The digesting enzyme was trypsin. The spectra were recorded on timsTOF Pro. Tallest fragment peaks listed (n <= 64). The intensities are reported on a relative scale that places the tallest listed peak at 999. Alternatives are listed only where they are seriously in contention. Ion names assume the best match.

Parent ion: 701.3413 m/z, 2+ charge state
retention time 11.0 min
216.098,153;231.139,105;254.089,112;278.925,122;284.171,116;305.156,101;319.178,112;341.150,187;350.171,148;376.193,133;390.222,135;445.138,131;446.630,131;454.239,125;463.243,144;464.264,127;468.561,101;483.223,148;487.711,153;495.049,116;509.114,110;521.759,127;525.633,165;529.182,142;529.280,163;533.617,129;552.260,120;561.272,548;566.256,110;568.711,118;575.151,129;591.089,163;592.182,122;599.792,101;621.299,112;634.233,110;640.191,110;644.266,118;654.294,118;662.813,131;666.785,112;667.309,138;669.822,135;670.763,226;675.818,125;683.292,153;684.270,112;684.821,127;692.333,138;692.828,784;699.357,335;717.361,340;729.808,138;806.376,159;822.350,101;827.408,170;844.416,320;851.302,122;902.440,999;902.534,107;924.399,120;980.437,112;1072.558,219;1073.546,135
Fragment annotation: 376.19 is y4, 561.27 is y6 +GQ, 717.36 is y8 +GV, 902.44 is y10 +GQ, 699.36 is y8-18, 827.41 is y9-18, 599.79 is y14-18(2+), 483.22 is b6-17, 667.31 is b8-18, 692.33 is prec-18(2+), 692.83 is prec-17(2+)
Interpretation: GQGSGLGQGVGQGSGR (confidence 90%)
Mods: none | Elemental formula: C54H92N22O22 | Precursor mass error: -5.4 ppm | Share of listed intensity explained: 35% | Bond coverage: 4 of 15 | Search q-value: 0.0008 | Source protein: Fibroin heavy chain-like isoform X1 (LOC113111439, A0A6P6QF73) | Precursor neutral mass: 1400.668 Da | Order taken from the database: G1-L6, G7-Q8, G9-V10, G11-Q12, G13-R16